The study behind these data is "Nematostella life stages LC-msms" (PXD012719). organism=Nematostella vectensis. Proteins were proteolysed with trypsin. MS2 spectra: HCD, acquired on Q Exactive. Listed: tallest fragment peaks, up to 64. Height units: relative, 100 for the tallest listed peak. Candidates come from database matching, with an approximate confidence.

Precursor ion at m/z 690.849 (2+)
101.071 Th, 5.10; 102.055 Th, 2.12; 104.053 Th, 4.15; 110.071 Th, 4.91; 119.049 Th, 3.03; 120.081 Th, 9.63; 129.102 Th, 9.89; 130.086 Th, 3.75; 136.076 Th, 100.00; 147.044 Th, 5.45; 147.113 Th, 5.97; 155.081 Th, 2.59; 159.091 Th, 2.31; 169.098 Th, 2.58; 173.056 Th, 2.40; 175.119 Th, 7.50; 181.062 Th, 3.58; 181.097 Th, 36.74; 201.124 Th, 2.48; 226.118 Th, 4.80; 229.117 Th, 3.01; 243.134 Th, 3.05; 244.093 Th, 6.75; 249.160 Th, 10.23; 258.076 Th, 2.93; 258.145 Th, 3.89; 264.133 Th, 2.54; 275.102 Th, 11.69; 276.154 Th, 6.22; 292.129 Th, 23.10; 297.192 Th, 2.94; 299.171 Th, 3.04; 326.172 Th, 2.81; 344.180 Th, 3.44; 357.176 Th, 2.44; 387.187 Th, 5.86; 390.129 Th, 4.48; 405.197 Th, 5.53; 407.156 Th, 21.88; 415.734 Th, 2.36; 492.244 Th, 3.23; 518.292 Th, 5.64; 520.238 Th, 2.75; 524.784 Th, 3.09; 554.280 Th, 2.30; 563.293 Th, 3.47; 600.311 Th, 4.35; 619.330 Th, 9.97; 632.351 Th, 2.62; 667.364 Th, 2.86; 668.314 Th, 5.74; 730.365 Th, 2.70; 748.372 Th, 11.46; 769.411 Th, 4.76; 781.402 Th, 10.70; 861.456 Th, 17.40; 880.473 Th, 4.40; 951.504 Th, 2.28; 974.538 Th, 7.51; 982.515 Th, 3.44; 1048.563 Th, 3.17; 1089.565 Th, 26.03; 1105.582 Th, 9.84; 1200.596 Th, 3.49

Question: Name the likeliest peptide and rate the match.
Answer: YQDILETLEEK (prob. 0.99)

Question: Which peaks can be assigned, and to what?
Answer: 101.071 immonium Q; 102.055 immonium E; 129.102 y1-H2O; 130.086 y1-NH3; 136.076 immonium Y; 147.113 y1; 201.124 DI-CO internal; 229.117 DI internal; 243.134 LE internal; 244.093 QD internal; 258.145 y2-H2O; 264.133 a2; 275.102 b2-NH3; 276.154 y2; 292.129 b2; 326.172 LET-H2O internal; 344.180 LET internal; 357.176 QDI internal; 387.187 y3-H2O; 390.129 b3-NH3; 405.197 y3; 407.156 b3; 492.244 a4; 520.238 b4; 600.311 y10-H2O++; 619.330 y5; 730.365 y6-H2O; 748.372 y6; 861.456 y7; 974.538 y8; 1089.565 y9; 1200.596 y10-NH3

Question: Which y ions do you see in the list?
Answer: y1, y2, y3, y5, y6, y7, y8 and y9.